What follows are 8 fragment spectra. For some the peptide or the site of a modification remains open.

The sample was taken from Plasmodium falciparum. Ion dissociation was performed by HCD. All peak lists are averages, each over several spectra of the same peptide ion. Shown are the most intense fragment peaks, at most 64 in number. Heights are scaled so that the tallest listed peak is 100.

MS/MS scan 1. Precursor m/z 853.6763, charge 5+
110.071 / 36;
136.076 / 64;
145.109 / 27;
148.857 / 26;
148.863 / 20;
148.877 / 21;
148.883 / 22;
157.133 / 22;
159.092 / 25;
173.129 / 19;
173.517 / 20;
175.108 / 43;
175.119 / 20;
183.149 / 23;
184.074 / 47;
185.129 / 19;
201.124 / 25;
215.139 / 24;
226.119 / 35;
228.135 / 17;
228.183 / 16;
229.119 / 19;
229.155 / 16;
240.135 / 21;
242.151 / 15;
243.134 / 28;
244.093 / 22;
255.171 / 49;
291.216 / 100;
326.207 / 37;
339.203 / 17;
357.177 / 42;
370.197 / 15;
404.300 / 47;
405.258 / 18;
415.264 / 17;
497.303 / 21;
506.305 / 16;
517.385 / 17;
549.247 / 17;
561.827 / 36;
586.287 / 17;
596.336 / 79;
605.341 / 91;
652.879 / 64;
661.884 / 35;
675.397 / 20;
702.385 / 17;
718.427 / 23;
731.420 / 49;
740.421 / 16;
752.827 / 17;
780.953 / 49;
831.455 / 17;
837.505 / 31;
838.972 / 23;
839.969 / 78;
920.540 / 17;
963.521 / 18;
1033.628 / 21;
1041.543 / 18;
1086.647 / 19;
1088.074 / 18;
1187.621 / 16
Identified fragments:
imm Y	136.076
intact tag	145.109
internal LS-CO	173.129
internal LS	201.124
internal LE-CO	215.139
internal NL	228.135
internal DI	229.119
internal LQ	242.151
internal LE	243.134
internal QD	244.093
y1	291.216
internal LQD	357.177
y2	405.258
b6++	497.303
b7++	561.827
b8++	605.341
b9-H2O++	652.879
b9++	661.884
b10++	718.427
y10++	731.420
y11++	780.953
b12-NH3++	831.455
b12++	839.969
y5	920.540
y6	1033.628
Call: [+144.1021]-K[+144.1021]VLSNYESILQDILENTDNLLVNSNIINK[+144.1021]ENK[+144.1021]
ID confidence: high
Explained intensity: 49%

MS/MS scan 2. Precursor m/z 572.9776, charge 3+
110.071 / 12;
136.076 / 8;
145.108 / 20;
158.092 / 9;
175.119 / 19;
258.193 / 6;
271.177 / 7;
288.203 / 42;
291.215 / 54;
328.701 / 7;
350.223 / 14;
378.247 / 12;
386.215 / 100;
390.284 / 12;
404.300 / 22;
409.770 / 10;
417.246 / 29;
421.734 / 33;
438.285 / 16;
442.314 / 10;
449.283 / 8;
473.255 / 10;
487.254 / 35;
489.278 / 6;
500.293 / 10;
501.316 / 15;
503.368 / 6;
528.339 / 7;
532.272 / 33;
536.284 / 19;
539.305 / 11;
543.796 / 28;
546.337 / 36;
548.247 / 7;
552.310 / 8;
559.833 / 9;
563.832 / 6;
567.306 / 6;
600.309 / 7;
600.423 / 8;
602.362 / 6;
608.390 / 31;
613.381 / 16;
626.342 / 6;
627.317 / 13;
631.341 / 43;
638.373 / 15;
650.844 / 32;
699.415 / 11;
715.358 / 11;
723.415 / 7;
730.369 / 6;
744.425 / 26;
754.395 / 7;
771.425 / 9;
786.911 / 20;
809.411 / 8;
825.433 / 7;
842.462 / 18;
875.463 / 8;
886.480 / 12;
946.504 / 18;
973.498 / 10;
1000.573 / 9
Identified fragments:
intact tag	145.108
y1-NH3	158.092
y1	175.119
b1	258.193
y2-NH3	271.177
y2	288.203
b4++	328.701
b5++	386.215
y3	417.246
b6++	421.734
b7++	487.254
b3	528.339
y4	532.272
b8++	543.796
parent-NH3+++	567.306
y5	631.341
b10++	650.844
b11++	715.358
y12++	730.369
y6	744.425
b5-NH3	754.395
b5	771.425
b6-NH3	825.433
b6	842.462
y7	875.463
y8	946.504
b7	973.498
Call: [+144.1021]-LNRQDAMLVDELR
ID confidence: very high
Explained intensity: 54%

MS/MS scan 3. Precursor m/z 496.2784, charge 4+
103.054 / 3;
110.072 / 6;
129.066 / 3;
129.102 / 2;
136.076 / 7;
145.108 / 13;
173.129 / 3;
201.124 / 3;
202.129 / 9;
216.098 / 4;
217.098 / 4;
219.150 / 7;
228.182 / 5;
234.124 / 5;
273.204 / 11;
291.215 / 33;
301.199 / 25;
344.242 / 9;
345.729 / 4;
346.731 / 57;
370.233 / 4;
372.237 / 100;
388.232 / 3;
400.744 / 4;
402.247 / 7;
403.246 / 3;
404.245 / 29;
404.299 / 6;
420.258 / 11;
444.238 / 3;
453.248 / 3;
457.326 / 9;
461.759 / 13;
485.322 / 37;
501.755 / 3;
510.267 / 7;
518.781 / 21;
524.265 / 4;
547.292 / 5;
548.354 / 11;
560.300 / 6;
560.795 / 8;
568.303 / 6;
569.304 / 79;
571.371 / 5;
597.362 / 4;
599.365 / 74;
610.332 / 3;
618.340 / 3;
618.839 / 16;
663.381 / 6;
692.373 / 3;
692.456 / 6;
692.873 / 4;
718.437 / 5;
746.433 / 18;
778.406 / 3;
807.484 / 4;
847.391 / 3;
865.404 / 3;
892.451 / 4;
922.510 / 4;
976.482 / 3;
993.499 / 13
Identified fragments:
intact tag	145.108
internal VT-CO	173.129
internal VT	201.124
b1	202.129
internal TN	216.098
a2	273.204
y1	291.215
b2	301.199
a3	344.242
y3++	346.731
b3	372.237
internal DK[+144.1021]	388.232
y2-H2O	402.247
y2-H2O M+1	403.246
y4++	404.245
y2	420.258
y5-NH3++	453.248
a4	457.326
y5++	461.759
b4	485.322
y6-NH3++	510.267
y6++	518.781
y7-H2O++	560.300
y7-NH3++	560.795
y7++	569.304
a5	571.371
b5	599.365
y8++	618.839
y9++	692.373
y3	692.456
y9++ M+1	692.873
a6	718.437
b6	746.433
y4	807.484
y5	922.510
Call: [+144.1021]-GVAINFVTNDDK[+144.1021]EK[+144.1021]
ID confidence: very high
Explained intensity: 83%

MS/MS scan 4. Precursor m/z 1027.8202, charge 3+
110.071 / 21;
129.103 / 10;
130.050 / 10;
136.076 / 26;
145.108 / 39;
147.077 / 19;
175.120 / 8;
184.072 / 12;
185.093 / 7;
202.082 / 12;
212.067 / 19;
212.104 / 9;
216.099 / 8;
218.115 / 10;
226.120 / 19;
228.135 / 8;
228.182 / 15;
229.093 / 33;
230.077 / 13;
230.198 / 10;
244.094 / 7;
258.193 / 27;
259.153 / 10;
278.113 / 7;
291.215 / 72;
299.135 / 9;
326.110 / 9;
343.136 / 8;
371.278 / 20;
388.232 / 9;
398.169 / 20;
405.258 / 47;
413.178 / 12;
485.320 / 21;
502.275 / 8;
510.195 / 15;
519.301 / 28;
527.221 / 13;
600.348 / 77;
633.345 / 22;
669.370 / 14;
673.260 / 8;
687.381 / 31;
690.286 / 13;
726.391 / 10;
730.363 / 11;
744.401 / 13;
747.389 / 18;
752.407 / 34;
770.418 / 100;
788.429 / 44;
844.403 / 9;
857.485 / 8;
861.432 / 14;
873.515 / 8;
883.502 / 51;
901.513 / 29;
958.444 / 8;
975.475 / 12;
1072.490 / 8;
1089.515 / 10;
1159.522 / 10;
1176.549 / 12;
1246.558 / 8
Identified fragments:
imm Y	136.076
intact tag	145.108
internal SN-H2O	184.072
internal PS	185.093
internal SN	202.082
internal IN	228.135
internal NN	229.093
internal ND	230.077
a1	230.198
b1	258.193
internal NY	278.113
y1	291.215
internal PSN	299.135
internal NNN	343.136
b2	371.278
y2-NH3	388.232
y2	405.258
internal PSNN	413.178
b3	485.320
y3-NH3	502.275
y3	519.301
internal PSNNN	527.221
b4	600.348
y4	633.345
b5-H2O	669.370
b5	687.381
internal PSNNNY	690.286
y5-NH3	730.363
y5	747.389
b6-H2O	770.418
b6	788.429
y6-NH3	844.403
y6	861.432
a7	873.515
b7-H2O	883.502
b7	901.513
y7-NH3	958.444
y7	975.475
y8-NH3	1072.490
y8	1089.515
y9-NH3	1159.522
y9	1176.549
y10-NH3	1246.558
Call: [+144.1021]-IINDSTLPSNNNYNNSSNNNNNNNK[+144.1021]
ID confidence: very high
Explained intensity: 77%

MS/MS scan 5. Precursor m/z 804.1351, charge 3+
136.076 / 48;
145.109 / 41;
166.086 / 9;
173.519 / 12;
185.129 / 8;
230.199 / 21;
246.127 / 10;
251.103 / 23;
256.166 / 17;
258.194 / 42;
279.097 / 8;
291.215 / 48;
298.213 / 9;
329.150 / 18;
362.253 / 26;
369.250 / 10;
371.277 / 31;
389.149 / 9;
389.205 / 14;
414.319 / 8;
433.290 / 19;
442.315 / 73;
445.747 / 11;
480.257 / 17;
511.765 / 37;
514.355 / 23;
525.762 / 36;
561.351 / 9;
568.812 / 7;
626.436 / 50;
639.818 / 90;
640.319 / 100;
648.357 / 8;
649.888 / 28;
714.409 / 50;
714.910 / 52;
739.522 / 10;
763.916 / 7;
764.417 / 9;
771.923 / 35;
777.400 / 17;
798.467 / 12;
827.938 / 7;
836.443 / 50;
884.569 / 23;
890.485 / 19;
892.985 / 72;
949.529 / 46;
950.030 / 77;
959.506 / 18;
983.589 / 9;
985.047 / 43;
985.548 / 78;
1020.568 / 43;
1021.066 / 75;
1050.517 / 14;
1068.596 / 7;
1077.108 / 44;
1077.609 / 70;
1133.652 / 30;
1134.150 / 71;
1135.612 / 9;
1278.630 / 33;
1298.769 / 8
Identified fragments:
intact tag	145.109
internal LA	185.129
a1	230.199
internal LAA	256.166
b1	258.194
y1	291.215
internal ALL	298.213
y2	362.253
internal LAAL	369.250
b2	371.277
a3	414.319
y3	433.290
b3	442.315
y4	561.351
b5	626.436
y12++	649.888
y13++	714.409
y13++ M+1	714.910
b6	739.522
b14++	763.916
b14++ M+1	764.417
y14++	771.923
parent-NH3+++	798.467
y15-NH3++	827.938
y15++	836.443
y7	884.569
y16++	892.985
y17++	949.529
y17++ M+1	950.030
b8	983.589
y18++	985.047
y18++ M+1	985.548
y19++	1020.568
y19++ M+1	1021.066
y20-NH3++	1068.596
y20++	1077.108
y20++ M+1	1077.609
y12	1298.769
Call: [+144.1021]-LLAALLEDEGGSGRPLLQAAK[+144.1021]
ID confidence: very high
Explained intensity: 65%

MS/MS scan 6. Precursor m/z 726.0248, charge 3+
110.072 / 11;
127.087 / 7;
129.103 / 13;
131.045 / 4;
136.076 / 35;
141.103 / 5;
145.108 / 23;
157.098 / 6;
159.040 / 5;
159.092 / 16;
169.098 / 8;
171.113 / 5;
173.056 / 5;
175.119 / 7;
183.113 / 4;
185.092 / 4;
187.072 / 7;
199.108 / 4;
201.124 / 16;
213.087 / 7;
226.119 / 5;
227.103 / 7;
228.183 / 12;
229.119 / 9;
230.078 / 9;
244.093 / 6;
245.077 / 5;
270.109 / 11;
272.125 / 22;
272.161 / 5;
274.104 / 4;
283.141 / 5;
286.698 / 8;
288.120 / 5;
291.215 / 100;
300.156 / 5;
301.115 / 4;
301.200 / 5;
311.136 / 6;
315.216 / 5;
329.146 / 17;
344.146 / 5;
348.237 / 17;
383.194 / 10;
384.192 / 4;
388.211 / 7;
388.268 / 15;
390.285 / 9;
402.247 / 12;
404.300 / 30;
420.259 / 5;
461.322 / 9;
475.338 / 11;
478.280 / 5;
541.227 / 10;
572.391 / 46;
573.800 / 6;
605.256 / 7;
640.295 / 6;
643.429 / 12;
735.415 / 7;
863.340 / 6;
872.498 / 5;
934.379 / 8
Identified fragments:
imm Y	136.076
intact tag	145.108
internal GDG	230.078
internal DGV	272.125
y4++	286.698
y1	291.215
internal NDA	301.115
internal VND	329.146
y2	404.300
y3	475.338
b3	478.280
y4	572.391
y5	643.429
y7	872.498
Call: [+144.1021]-GYLVAM[+15.9949]T[+79.9663]GDGVNDAPALK[+144.1021]
ID confidence: moderate
Alternative assignments: [+144.1021]-GY[+79.9663]LVAM[+15.9949]TGDGVNDAPALK[+144.1021] (very low)

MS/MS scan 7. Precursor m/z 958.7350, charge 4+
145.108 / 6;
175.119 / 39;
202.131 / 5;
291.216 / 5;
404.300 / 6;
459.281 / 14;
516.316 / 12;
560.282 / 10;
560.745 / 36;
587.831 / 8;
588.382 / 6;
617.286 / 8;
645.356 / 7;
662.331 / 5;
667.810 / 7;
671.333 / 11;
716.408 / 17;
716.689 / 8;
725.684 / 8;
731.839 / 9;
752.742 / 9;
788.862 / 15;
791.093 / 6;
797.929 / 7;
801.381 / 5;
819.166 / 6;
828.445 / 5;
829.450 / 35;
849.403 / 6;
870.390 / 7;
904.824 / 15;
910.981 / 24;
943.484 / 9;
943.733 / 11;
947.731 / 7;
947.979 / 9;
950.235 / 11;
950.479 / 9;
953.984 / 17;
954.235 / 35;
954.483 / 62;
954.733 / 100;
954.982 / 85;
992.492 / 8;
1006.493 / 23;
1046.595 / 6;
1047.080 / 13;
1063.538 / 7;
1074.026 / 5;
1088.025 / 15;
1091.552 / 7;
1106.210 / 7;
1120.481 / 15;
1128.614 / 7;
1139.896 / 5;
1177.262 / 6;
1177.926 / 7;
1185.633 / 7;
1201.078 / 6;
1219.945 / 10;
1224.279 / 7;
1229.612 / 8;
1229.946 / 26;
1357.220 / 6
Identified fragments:
intact tag	145.108
y1	175.119
b1	202.131
y6++	459.281
y4	516.316
b5	560.282
b9++	560.745
y8++	587.831
b10++	617.286
y5	645.356
b11++	667.810
b15+++	671.333
b16+++	725.684
b12++	731.839
y16+++	752.742
b13++	788.862
y13++	829.450
b14++	870.390
y20+++	904.824
y14++	910.981
parent-H2O++++	954.235
parent-NH3++++	954.483
parent-NH3++++ M+1	954.733
parent-NH3++++ M+2	954.982
b15++	1006.493
y7	1046.595
y15++	1047.080
b16++	1088.025
y24+++	1091.552
b25+++	1106.210
b9	1120.481
y16++	1128.614
y27+++	1177.926
y17++	1185.633
b18++	1201.078
b28+++	1219.945
Call: [+144.1021]-GVGSDRC[+57.0215]EDITQNYK[+144.1021]YPEGSLQEK[+144.1021]EVLER
ID confidence: very high
Explained intensity: 75%

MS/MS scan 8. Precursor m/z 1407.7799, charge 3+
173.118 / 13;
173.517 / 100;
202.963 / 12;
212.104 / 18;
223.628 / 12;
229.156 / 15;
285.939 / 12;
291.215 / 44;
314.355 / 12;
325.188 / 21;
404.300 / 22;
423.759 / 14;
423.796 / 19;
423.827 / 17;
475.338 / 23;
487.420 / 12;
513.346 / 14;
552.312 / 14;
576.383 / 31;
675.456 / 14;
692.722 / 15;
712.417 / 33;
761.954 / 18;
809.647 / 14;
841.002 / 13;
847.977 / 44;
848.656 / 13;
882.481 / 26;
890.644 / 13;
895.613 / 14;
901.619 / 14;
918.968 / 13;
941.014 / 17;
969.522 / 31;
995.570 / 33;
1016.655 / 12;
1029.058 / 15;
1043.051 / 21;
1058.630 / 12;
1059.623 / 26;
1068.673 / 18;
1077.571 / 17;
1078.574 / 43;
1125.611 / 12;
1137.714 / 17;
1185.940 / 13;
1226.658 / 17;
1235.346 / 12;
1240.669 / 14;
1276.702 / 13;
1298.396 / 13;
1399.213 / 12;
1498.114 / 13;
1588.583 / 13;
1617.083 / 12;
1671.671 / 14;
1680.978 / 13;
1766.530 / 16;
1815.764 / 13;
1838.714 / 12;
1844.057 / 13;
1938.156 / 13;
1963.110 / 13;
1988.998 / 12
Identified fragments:
y1	291.215
internal PNI	325.188
y2	404.300
y3	475.338
internal PNILN	552.312
y4	576.383
y5	675.456
b9++	712.417
b10++	761.954
b12++	847.977
y7	901.619
b14++	941.014
b15++	969.522
y8	1016.655
b16++	1043.051
b17++	1078.574
b6	1137.714
b20++	1240.669
Call: [+144.1021]-K[+144.1021]K[+144.1021]YGIDATNVGDEGGFAPNILNANEALDLLVTAIK[+144.1021]
ID confidence: high
Explained intensity: 36%